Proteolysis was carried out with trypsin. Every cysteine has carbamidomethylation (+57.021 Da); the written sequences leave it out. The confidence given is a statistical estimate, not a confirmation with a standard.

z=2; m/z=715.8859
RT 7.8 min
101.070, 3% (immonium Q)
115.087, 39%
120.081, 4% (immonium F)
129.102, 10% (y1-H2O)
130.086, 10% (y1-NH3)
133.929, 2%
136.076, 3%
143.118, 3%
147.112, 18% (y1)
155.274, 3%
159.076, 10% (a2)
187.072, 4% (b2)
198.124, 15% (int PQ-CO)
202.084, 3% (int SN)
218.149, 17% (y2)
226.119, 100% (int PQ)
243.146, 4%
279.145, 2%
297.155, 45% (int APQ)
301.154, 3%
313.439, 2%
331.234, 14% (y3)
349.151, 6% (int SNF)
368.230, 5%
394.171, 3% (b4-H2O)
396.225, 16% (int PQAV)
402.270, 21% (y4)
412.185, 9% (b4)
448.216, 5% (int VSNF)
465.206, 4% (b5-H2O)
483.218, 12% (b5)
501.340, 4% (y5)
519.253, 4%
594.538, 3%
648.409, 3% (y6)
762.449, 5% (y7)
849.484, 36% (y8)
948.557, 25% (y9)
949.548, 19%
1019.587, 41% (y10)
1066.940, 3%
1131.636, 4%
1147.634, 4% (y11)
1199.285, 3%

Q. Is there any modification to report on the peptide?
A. None.

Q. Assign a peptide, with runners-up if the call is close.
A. DAPQAVSNFVALAK
Assignment confidence: 99%

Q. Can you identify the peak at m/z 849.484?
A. It is y8 at m/z 849.484: the last 8 residues (SNFVALAK), charge 1+.

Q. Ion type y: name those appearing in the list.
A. y1, y2, y3, y4, y5, y6, y7, y8, y9, y10 and y11.

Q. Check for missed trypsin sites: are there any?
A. None present.